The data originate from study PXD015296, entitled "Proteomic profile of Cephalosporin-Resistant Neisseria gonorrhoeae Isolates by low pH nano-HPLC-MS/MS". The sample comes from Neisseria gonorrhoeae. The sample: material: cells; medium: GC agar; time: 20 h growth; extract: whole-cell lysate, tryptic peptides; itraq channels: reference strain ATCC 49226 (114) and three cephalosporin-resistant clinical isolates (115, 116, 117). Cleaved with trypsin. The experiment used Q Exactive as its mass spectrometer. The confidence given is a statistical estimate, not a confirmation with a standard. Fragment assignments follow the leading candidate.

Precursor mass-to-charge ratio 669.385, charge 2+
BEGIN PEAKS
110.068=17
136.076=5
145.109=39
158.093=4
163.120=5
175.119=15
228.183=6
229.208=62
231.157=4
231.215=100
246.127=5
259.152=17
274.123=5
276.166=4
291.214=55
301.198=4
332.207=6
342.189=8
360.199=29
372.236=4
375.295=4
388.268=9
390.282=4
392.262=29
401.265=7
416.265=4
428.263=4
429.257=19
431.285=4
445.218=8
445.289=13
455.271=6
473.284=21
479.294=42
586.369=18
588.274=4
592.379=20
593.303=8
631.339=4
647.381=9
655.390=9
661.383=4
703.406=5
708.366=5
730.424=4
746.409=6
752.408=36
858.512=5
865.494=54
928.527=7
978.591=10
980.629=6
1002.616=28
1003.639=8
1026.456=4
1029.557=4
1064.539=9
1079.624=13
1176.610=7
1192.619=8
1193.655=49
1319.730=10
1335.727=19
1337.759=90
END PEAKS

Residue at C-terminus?
Lysine, i.e. K.

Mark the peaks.
291.21: y1 +K[+144.1021] | 392.26: y2 +T | 479.29: y3 +S | 592.38: y4 +I | 752.41: y5 +C[+57.0215] | 865.49: y6 +L | 1079.62: y8 +TI | 259.15: b1 +[+144.1021]-N | 360.20: b2 +T | 473.28: b3 +I | 586.37: b4 +L | 342.19: b2-H2O | 455.27: b3-H2O | 1029.56: b8-H2O | 231.16: a1 | 332.21: a2 | 445.29: a3 | 145.11: tag ion

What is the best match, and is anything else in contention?
[+144.1021]-NTILC[+57.0215]ISTK[+144.1021]
Conf.: secure
Close rivals: none found

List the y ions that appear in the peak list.
y1, y2, y3, y4, y5, y6 and y8.

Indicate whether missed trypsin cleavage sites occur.
There are none.

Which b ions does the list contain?
b1, b2, b3 and b4.

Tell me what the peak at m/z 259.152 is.
What appears at m/z 259.152 is b1, namely the first residue (N), charge 1+.